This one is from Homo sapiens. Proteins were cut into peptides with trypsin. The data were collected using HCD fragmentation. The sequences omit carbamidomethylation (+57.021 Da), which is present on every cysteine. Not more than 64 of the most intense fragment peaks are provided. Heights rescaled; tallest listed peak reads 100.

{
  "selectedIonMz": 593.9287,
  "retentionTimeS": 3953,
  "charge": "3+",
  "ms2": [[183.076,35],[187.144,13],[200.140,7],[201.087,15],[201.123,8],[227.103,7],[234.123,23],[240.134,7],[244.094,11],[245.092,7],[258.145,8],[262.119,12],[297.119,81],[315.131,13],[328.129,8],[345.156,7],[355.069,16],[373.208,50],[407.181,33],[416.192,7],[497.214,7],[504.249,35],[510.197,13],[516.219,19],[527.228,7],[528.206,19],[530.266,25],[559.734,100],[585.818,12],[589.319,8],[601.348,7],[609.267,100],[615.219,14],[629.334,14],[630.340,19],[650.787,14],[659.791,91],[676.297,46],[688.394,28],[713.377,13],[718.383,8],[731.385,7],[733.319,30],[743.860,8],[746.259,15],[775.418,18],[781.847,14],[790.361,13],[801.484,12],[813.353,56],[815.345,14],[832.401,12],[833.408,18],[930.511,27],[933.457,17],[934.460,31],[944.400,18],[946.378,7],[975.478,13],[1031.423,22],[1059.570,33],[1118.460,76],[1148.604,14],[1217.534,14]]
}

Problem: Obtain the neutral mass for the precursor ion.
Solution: 1778.764 Da, calculated as (m/z − 1.00728) × 3.

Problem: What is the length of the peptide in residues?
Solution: Its length is 16 residues.

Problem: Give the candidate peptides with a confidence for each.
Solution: EANFTVSSMHGDMPQ(deam)K
Match probability: 99%

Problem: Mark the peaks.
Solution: 373.208 -> y3; 504.249 -> y4; 676.297 -> y6; 813.353 -> y7; 407.181 -> y7²⁺; 944.400 -> y8; 1031.423 -> y9; 516.219 -> y9²⁺; 1118.460 -> y10; 559.734 -> y10²⁺; 1217.534 -> y11; 609.267 -> y11²⁺; 659.791 -> y12²⁺; 733.319 -> y13²⁺; 201.087 -> b2; 315.131 -> b3; 258.145 -> y2-H2O; 650.787 -> y12-H2O²⁺; 183.076 -> b2-H2O; 297.119 -> b3-H2O; 201.123 -> int TV; 227.103 -> int PQ(deam); 234.123 -> int NF-CO; 262.119 -> int NF